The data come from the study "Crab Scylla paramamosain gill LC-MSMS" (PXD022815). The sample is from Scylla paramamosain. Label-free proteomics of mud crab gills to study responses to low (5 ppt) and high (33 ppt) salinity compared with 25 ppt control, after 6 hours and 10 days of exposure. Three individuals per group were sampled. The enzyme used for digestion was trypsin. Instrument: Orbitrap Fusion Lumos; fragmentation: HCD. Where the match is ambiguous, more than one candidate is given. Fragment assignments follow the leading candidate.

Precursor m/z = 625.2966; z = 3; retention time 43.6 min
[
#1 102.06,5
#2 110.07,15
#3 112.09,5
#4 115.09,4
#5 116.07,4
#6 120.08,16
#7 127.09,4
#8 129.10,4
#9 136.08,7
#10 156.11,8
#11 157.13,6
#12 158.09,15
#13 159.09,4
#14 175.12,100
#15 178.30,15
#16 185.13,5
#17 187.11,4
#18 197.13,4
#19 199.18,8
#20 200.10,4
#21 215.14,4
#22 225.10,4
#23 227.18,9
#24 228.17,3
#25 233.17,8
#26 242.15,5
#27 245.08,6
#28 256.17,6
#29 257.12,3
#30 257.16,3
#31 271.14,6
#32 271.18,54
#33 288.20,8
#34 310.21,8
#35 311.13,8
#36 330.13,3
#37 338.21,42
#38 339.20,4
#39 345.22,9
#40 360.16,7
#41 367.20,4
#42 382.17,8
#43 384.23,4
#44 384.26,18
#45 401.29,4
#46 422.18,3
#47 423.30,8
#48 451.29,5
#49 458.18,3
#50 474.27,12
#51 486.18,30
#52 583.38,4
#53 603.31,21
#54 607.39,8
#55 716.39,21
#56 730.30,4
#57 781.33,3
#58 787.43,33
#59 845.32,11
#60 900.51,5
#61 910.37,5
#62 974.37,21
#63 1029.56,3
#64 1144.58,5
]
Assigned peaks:
ion	m/z
E immonium	102.06
H immonium	110.07
R-NH3 immonium	112.09
F immonium	120.08
internal IA-CO	157.13
y1-NH3	158.09
y1	175.12
internal IA	185.13
b2	225.10
internal DE	245.08
y2-NH3	257.16
internal EEA	330.13
y3	345.22
internal PFD	360.16
b4-CH4SO	422.18
a4	458.18
y4	474.27
b4	486.18
y5	603.31
y6	716.39
b6	730.30
b7-CH4SO	781.33
y7	787.43
b7	845.32
y8	900.51
b8-CH4SO	910.37
b8	974.37
y9	1029.56
y10	1144.58
Ranking:
  HSM[Oxidation]NPFDEIAIEEAVR | secure, 99%
Modified residues: oxidation on M3
Formula: C80H124N22O28S
Calculated mass: 1872.8676 Da
Share of listed intensity explained: 56%
Precursor neutral mass: 1872.868 Da
Order taken from the database: H1-S2, M3-N4, P5-F6, A14-V15